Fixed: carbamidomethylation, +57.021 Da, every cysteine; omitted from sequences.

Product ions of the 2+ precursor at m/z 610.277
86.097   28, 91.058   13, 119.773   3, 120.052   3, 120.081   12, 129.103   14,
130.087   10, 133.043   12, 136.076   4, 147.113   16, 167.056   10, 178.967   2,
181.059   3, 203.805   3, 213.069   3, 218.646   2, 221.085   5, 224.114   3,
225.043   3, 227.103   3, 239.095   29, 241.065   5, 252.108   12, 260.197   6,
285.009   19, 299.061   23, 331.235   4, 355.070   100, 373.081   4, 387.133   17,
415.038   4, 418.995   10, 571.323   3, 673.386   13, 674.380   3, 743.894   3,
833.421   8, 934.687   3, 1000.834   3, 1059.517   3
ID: CPECGGDIALK
Probability: 0.99
Calculated monoisotopic mass: 1218.5373 Da; Share of listed intensity explained: 31%; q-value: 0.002; Protein: DNA topoisomerase 1 (topA, P55991); Position in protein: 663-673; Neutral mass: 1218.539 Da
Explained peaks: 86.097 [imm. L/I] | 129.103 [y1-H2O] | 130.087 [y1-NH3] | 133.043 [a1] | 147.113 [y1] | 260.197 [y2] | 331.235 [y3] | 387.133 [b3] | 673.386 [y7] | 833.421 [y8] | 1059.517 [y10]

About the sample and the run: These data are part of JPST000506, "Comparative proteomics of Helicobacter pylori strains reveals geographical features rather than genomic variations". Sample details: organism: Helicobacter pylori. Protease for the digest: trypsin.